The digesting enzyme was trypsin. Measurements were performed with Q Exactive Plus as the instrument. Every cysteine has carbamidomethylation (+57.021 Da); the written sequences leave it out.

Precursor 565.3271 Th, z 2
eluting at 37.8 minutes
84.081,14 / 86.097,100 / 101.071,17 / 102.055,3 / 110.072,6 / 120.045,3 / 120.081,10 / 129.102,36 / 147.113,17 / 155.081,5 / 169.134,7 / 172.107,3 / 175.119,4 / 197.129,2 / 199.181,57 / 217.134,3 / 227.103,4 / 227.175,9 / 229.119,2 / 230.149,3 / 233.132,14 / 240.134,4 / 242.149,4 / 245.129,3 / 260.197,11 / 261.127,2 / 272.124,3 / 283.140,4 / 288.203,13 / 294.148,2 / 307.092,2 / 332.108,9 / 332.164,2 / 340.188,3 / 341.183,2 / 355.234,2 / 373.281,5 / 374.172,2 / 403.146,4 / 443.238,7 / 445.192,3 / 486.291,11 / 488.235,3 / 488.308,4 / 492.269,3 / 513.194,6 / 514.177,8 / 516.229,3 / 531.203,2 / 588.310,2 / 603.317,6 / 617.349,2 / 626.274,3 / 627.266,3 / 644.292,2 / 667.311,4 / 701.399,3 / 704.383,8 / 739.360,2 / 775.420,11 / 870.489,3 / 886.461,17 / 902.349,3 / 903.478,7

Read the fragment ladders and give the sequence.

At charge 2+, a precursor m/z of 565.3271 gives a neutral mass of 1128.640 Da.

In the y series, reading runs from the C-terminus and begins at water plus a proton (19.018):
y1 147.113: +128.095 = K
y2 260.197: +113.084 = L/I
y3 373.281: +113.084 = L/I
y4 488.308: +115.027 = D
y5 617.349: +129.041 = E
y6 704.383: +87.034 = S
y7 775.420: +71.037 = A
y8 903.478: +128.058 = Q
Final y -> MH+: 226.17 = a mass that would fit L/I + L/I

b ladder (N-terminus first), start = proton (1.007):
b2 227.175: +226.168 = a mass that would fit L/I + L/I
b3 355.234: +128.059 = Q

Together the steps give <gap 226.168>QASEDLLK, with each open stretch written as its mass. Mass does not tell L from I, so L stands for either.

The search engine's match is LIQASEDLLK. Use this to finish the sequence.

226.168 = LI (calculated 226.168)
The whole peptide comes to 1128.639 Da, against 1128.640 measured.

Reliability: confident
Annotation: 84.081 imm. K-NH3; 86.097 imm. L/I; 101.071 imm. Q; 102.055 imm. E; 129.102 y1-H2O+; 147.113 y1+; 199.181 a2+; 227.175 b2+; 229.119 internal DL; 242.149 internal IQ; 260.197 y2+; 332.108 internal SED; 355.234 b3+; 373.281 y3+; 403.146 internal ASED; 443.238 y8-H2O++; 445.192 internal SEDL; 488.308 y4+; 617.349 y5+; 704.383 y6+; 739.360 b7-H2O+; 775.420 y7+; 903.478 y8+